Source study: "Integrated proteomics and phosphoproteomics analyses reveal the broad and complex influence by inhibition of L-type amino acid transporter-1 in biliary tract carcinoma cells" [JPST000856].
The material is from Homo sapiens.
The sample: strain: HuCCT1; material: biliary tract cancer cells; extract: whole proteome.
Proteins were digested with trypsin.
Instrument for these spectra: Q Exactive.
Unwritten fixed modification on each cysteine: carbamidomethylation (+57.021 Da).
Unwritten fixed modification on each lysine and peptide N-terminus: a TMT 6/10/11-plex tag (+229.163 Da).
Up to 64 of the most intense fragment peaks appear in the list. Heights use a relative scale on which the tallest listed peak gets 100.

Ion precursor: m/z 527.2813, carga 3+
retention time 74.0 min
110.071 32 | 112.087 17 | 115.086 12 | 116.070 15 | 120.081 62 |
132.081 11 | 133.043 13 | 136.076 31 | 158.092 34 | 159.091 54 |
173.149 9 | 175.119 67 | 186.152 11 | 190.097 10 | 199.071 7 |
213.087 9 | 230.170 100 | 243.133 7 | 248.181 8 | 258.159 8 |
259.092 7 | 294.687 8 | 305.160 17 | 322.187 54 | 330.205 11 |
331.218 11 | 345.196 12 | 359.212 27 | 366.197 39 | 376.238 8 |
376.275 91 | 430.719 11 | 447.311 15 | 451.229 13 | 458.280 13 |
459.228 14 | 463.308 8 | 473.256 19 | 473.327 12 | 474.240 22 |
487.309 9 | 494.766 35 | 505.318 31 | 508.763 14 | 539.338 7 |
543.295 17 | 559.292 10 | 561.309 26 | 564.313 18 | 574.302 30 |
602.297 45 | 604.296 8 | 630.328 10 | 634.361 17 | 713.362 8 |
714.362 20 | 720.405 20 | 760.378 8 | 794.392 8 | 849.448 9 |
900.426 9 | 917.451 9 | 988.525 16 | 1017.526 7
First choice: ERTN[Deamidated]EGVIEFR
Match probability: 95%
Theoretical neutral mass: 1578.8205 Da
Error: +1.0 ppm
Intensity explained: 43%
From protein: Serine/arginine-rich splicing factor 6 (SRSF6, Q13247)
Protein's organism: Homo sapiens
Residues whose order the peaks leave open: T3-N4
Labelled peaks:
ion	m/z
y1	175.12
y2	322.19
y3	451.23
y4	564.31
y6	720.41
y7	849.45
b1	359.21
b2^2	258.16
b4^2	366.20
b5^2	430.72
b6	917.45
b6^2	459.23
b7^2	508.76
y1-NH3	158.09
y2-NH3	305.16
b4-NH3	714.36
b6-NH3	900.43
a1	331.22
immonium R-NH3	112.09
immonium F	120.08
whole tag	230.17